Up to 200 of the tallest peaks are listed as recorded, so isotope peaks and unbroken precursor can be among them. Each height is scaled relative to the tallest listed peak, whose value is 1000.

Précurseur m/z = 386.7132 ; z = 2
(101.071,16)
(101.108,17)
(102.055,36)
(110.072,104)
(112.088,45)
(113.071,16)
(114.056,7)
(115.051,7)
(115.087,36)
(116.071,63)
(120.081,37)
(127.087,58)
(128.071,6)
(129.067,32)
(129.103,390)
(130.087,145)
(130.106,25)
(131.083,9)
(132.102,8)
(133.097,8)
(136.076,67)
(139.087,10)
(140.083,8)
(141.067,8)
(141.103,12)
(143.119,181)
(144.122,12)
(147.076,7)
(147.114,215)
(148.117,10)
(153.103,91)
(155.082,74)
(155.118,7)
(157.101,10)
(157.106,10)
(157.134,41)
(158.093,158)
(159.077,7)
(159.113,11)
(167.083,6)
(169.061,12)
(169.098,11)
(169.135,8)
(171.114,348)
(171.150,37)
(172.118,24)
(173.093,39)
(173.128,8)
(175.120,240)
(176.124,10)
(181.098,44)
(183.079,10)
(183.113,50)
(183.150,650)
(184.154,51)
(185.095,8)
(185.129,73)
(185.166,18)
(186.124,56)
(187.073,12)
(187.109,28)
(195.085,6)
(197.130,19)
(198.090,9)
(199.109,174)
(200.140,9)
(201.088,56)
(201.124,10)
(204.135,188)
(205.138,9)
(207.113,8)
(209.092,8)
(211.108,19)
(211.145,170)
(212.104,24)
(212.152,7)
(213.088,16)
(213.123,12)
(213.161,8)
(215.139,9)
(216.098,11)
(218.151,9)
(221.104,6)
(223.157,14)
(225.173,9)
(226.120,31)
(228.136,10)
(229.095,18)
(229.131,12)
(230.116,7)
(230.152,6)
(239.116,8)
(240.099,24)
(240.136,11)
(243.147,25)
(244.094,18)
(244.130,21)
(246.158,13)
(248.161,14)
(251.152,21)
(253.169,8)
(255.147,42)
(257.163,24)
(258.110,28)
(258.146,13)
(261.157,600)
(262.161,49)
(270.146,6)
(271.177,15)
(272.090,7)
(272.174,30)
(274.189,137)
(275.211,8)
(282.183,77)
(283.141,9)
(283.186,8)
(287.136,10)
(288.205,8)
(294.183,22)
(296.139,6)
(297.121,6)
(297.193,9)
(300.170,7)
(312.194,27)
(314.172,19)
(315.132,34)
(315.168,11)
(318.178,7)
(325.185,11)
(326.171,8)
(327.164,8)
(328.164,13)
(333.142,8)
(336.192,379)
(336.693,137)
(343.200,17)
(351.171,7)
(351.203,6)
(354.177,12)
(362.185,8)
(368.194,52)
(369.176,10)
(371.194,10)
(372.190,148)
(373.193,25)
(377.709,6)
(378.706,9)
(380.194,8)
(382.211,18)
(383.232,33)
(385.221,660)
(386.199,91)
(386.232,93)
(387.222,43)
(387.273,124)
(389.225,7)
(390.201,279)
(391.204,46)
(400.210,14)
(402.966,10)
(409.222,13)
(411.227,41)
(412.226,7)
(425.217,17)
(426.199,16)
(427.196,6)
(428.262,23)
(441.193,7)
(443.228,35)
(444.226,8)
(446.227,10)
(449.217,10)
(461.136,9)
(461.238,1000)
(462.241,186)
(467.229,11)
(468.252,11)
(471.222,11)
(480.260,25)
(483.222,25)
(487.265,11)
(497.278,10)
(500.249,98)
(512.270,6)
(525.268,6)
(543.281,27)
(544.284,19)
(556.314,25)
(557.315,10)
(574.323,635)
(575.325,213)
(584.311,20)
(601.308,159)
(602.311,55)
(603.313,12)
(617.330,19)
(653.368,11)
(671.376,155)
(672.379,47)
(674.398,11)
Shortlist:
* TPIAEGGK: confident, 99%
Molecular formula: C33H57N9O12
Explained intensity: 64%
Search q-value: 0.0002
Annotated peaks: 101.108 -> imm K; 102.055 -> imm E; 115.051 -> internal-GG; 129.103 -> y1-H2O; 130.087 -> y1-NH3; 130.106 -> y1-H2O isotope; 147.114 -> y1; 148.117 -> y1 isotope; 157.134 -> internal-IA-CO; 159.077 -> internal-EG-CO; 169.061 -> internal-EG-H2O; 171.114 -> a2; 172.118 -> a2 isotope; 173.093 -> internal-AE-CO; 181.098 -> b2-H2O; 183.079 -> internal-AE-H2O; 183.150 -> internal-PI-CO; 184.154 -> internal-PI-CO isotope; 185.129 -> internal-IA; 186.124 -> y2-H2O; 187.073 -> internal-EG; 187.109 -> y2-NH3; 199.109 -> b2; 201.088 -> internal-AE; 204.135 -> y2; 205.138 -> y2 isotope; 211.145 -> internal-PI; 240.099 -> internal-AEG-H2O; 243.147 -> y3-H2O; 244.094 -> internal-EGG; 244.130 -> y3-NH3; 258.110 -> internal-AEG; 261.157 -> y3; 262.161 -> y3 isotope; 282.183 -> internal-PIA; 283.186 -> internal-PIA isotope; 294.183 -> b3-H2O; 312.194 -> b3; 314.172 -> internal-IAE; 315.132 -> internal-AEGG; 336.192 -> y7++; 336.693 -> y7++ isotope; 371.194 -> internal-IAEG; 372.190 -> y4-H2O; 373.193 -> y4-H2O isotope; 377.709 -> prec-H2O++; 383.232 -> b4; 390.201 -> y4; 391.204 -> y4 isotope; 411.227 -> internal-PIAE; 412.226 -> internal-PIAE isotope; 443.228 -> y5-H2O; 461.238 -> y5; 462.241 -> y5 isotope; 512.270 -> b5; 525.268 -> internal-PIAEGG; 556.314 -> y6-H2O; 557.315 -> y6-H2O isotope; 574.323 -> y6; 575.325 -> y6 isotope; 653.368 -> y7-H2O; 671.376 -> y7; 672.379 -> y7 isotope

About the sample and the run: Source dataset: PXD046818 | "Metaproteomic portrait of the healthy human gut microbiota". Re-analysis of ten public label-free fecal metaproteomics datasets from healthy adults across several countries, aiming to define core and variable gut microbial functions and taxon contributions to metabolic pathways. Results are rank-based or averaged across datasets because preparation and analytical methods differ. The digest was prepared with trypsin. Which instrument and fragmentation? orbitrap and HCD.